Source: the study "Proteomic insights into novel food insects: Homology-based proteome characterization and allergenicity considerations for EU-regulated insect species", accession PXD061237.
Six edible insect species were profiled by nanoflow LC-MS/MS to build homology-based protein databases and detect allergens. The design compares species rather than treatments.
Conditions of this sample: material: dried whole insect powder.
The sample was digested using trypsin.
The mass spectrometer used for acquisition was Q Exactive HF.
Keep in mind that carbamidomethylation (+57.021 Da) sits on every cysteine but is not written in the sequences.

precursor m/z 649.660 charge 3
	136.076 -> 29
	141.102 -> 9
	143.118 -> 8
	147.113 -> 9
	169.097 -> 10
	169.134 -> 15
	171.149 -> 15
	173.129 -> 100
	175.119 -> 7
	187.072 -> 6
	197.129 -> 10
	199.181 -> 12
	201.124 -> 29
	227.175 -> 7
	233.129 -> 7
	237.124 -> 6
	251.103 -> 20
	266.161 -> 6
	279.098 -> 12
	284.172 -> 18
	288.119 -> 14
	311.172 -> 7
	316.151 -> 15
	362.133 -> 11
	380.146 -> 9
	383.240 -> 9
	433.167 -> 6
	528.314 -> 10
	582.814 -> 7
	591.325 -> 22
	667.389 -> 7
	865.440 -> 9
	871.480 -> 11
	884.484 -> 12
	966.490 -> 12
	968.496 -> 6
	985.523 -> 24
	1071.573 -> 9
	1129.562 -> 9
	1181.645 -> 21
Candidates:
1. TVDYTADPVNGFNAVVHK (99%)
Calculated mass: 1945.9534 Da | Intensity explained: 74% | Bonds covered: 9 of 17 | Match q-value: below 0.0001 | Precursor neutral mass: 1945.958 Da | Order not shown by the fragments: T1-V2, Y4-D7, P8-V9, G11-F12, N13-V15
Explained peaks: 136.076 (immonium Y); 147.113 (y1); 169.134 (int PV-CO); 173.129 (a2); 187.072 (int AD); 197.129 (int PV); 201.124 (b2); 251.103 (int DY-CO); 266.161 (y2-H2O); 279.098 (int DY); 284.172 (y2); 288.119 (int TAD); 311.172 (int PVN); 316.151 (b3); 362.133 (int DYT-H2O); 380.146 (int DYT); 383.240 (y3); 582.814 (y11-NH3++); 591.325 (y11++); 667.389 (y6); 871.480 (y8); 968.496 (y9-NH3); 985.523 (y9); 1181.645 (y11)